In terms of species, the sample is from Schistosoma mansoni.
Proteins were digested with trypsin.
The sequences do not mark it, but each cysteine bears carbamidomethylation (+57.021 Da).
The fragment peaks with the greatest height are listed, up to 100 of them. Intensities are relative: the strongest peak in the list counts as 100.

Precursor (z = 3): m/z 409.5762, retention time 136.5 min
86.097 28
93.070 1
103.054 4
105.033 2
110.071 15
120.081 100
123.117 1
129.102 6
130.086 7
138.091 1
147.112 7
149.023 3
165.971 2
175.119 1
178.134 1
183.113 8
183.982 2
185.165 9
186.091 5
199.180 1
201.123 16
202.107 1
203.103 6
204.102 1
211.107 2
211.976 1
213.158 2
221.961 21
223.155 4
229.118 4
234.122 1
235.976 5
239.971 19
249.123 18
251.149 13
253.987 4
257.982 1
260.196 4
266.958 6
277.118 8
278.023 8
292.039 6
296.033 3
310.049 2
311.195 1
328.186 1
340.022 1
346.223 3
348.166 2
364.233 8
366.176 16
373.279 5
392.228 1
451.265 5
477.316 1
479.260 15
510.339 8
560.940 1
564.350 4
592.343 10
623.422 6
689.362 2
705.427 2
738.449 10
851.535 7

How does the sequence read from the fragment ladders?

The neutral mass is 1225.707 Da for the 3+ precursor at m/z 409.5762.

With water plus a proton (19.018) as the starting point, the y ladder from the C-terminus reads:
y1 147.112: +128.094 = K
y2 260.196: +113.084 = L/I
y3 373.279: +113.083 = L/I
y4 510.339: +137.060 = H
y5 623.422: +113.083 = L/I
y6 738.449: +115.027 = D
y7 851.535: +113.086 = L/I
What remains between the final y ion and the whole peptide (MH+)? 375.18 = unidentified residues

From these steps alone: {375.18}LDLHLLK. I and L are not distinguished.

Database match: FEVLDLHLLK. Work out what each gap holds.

The gap of 375.18 is FEV, calculated 375.179.
Whole peptide: calculated 1225.707 Da, measured 1225.707.

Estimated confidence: 99%
Fragment annotation:
* 86.097 = Imm-L/I
* 110.071 = Imm-H
* 120.081 = Imm-F
* 129.102 = y1-H2O
* 130.086 = y1-NH3
* 147.112 = y1
* 185.165 = VL-CO internal
* 201.123 = EV-CO internal
* 211.107 = EV-H2O internal
* 213.158 = VL internal
* 223.155 = LH-CO internal
* 229.118 = EV internal
* 249.123 = a2
* 251.149 = LH internal
* 260.196 = y2
* 277.118 = b2
* 328.186 = VLD internal
* 364.233 = LHL internal
* 366.176 = DLH internal
* 373.279 = y3
* 477.316 = LHLL internal
* 479.260 = LDLH internal
* 510.339 = y4
* 623.422 = y5
* 738.449 = y6
* 851.535 = y7